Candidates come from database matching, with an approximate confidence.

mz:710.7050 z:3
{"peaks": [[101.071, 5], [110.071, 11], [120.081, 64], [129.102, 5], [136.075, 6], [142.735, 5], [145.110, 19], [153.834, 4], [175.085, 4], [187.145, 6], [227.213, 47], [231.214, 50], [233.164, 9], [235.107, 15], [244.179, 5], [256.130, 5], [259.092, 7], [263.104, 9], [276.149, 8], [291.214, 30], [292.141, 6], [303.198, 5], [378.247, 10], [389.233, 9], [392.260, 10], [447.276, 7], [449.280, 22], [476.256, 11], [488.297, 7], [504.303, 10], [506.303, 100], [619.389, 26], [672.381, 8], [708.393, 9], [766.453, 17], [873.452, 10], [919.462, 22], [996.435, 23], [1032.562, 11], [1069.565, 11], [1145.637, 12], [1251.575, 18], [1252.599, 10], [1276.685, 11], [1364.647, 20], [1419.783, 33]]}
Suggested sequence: DFEEPGHLAPTGLFLGGTK[iTRAQ4plex], confident, 99%
Theoretical neutral mass: 2129.0915 Da; Error: +0.8 ppm; Bond coverage: 9 of 18; Measured neutral mass: 2129.093 Da
Fragment matches:
| m/z | ion |
|---|---|
| 506.303 | y4 |
| 120.081 | F immonium |
| 291.214 | y1 |
| 619.389 | y5 |
| 996.435 | b9 |
| 449.280 | y3 |
| 1364.647 | b13 |
| 145.110 | tag ion |
| 1251.575 | b12 |
| 766.453 | y6 |
| 235.107 | a2 |
| 110.071 | H immonium |
| 392.260 | y2 |
| 263.104 | b2 |
| 488.297 | y4-H2O |
| 259.092 | int(EE) |
| 292.141 | int(PGH) |
| 256.130 | int(PTG) |

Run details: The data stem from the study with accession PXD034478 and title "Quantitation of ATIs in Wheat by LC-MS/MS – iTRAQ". Species in the dataset: Triticum aestivum and Triticum turgidum subsp. durum. The sample: material: wholemeal flour (grain); extract: total extractable protein (50% 1-propanol, Tris-HCl, DTT), tryptic peptides; itraq mix: control cultivar (114, 116) and ATI-silenced line (115, 117). The sample was digested using trypsin. Tandem mass spectra were obtained on Q Exactive HF.